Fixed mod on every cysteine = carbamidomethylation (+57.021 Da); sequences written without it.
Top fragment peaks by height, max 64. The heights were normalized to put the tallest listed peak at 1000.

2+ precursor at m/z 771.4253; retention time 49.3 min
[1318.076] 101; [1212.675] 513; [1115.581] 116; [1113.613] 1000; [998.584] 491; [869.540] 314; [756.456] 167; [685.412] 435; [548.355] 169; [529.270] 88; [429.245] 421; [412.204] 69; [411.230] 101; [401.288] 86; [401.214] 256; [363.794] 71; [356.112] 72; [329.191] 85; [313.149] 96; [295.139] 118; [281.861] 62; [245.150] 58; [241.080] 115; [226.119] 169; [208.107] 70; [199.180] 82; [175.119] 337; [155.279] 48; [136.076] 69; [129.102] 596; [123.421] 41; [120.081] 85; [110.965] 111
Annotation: 1113.613 -> y9, 1212.675 -> y10, 998.584 -> y8, 685.412 -> y5, 429.245 -> b4, 175.119 -> y1, 869.540 -> y7, 548.355 -> y4, 756.456 -> y6, 411.230 -> b4-H2O, 313.149 -> b3-NH3, 401.288 -> y3, 120.081 -> Imm-F
Sequence: SNKVDELAHFLLR
Probability: 0.99
Modifications: none
Formula: C69H112N20O20
Error: -0.1 ppm
Explained intensity: 64%
Backbone bonds with an ion: 9 of 12
Protein match: Melanoma-associated antigen 4 (MAGEA4, P43358)
Residues: 111-123
Neutral mass: 1540.836 Da

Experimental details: Species: Homo sapiens. Spectra were acquired by HCD fragmentation.